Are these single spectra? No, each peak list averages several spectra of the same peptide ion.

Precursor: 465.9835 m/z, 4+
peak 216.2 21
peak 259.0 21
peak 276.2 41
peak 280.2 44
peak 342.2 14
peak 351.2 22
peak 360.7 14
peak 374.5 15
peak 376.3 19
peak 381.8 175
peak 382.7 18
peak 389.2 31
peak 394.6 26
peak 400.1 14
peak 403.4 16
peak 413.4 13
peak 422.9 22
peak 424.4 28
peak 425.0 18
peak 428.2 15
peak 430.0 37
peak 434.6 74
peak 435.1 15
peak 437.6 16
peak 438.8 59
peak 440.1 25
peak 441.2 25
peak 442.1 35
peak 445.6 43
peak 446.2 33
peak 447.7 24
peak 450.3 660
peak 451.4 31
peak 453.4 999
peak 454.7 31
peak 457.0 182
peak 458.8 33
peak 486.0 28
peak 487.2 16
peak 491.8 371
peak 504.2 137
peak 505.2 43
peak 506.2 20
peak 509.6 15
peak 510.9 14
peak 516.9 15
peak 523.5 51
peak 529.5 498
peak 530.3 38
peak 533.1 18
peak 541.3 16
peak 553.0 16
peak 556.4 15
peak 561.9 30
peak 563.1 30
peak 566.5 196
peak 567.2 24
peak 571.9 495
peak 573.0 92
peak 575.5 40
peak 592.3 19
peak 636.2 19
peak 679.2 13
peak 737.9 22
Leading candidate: M(+15.99)QIDSKPEELDRLDR (prob. 99%)
Mods: oxidation on M1; Formula: C76H129N23O29S; Calculated monoisotopic mass: 1859.9047 Da; Matched intensity: 54%; Bond coverage: 5 of 14; Species: Escherichia coli
Ions assigned:
peak 216.2 21 ?
peak 259.0 21 ?
peak 276.2 41 b2
peak 280.2 44 ?
peak 342.2 14 ?
peak 351.2 22 ?
peak 360.7 14 ?
peak 374.5 15 ?
peak 376.3 19 ?
peak 381.8 175 y9+++
peak 382.7 18 ?
peak 389.2 31 b3
peak 394.6 26 ?
peak 400.1 14 ?
peak 403.4 16 ?
peak 413.4 13 ?
peak 422.9 22 ?
peak 424.4 28 ?
peak 425.0 18 ?
peak 428.2 15 ?
peak 430.0 37 ?
peak 434.6 74 ?
peak 435.1 15 ?
peak 437.6 16 ?
peak 438.8 59 ?
peak 440.1 25 ?
peak 441.2 25 ?
peak 442.1 35 ?
peak 445.6 43 ?
peak 446.2 33 ?
peak 447.7 24 ?
peak 450.3 660 ?
peak 451.4 31 ?
peak 453.4 999 y11+++
peak 454.7 31 ?
peak 457.0 182 ?
peak 458.8 33 y7++
peak 486.0 28 ?
peak 487.2 16 ?
peak 491.8 371 y12+++
peak 504.2 137 b4
peak 505.2 43 b4 iso1
peak 506.2 20 ?
peak 509.6 15 ?
peak 510.9 14 ?
peak 516.9 15 ?
peak 523.5 51 ?
peak 529.5 498 y13+++
peak 530.3 38 ?
peak 533.1 18 ?
peak 541.3 16 ?
peak 553.0 16 ?
peak 556.4 15 ?
peak 561.9 30 ?
peak 563.1 30 ?
peak 566.5 196 ?
peak 567.2 24 ?
peak 571.9 495 y9++
peak 573.0 92 ?
peak 575.5 40 ?
peak 592.3 19 ?
peak 636.2 19 ?
peak 679.2 13 ?
peak 737.9 22 ?

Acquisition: Species sampled: Escherichia coli. These are CID spectra. Expect fragment mass errors of up to 0.5 m/z.